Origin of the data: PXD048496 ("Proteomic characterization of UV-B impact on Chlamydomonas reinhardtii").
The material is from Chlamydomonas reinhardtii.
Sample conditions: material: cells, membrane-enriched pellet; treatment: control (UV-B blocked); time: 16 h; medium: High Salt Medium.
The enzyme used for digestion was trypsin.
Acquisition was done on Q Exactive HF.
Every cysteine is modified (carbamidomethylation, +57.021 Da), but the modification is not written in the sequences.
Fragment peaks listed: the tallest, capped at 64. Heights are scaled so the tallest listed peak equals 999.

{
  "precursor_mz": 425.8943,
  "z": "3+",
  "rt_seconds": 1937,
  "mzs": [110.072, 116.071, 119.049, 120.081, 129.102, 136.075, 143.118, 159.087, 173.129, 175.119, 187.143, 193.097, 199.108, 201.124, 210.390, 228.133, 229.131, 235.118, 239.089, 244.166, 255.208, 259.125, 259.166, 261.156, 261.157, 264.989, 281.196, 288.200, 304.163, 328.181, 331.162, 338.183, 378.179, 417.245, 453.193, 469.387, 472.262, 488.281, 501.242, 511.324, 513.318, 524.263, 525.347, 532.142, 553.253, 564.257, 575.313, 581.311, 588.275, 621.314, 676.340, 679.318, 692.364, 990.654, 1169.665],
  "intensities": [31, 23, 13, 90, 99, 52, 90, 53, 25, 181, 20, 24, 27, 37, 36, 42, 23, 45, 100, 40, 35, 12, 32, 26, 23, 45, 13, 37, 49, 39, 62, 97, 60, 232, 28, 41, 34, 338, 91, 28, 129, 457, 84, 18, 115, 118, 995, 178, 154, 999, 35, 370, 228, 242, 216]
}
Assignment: DKWASISALER
How sure: 99%
Molecular formula: C56H90N16O18
Monoisotopic mass: 1274.6619 Da
Precursor error: -0.6 ppm
Explained intensity: 30%
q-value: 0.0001
Source protein: HMG box domain-containing protein (CHLRE_16g672300v5, A8J3F0)
Location: 98-108
Identified fragments: 175.119 y1 | 304.163 y2 | 417.245 y3 | 488.281 y4 | 501.242 b4 | 575.313 y5 | 588.275 b5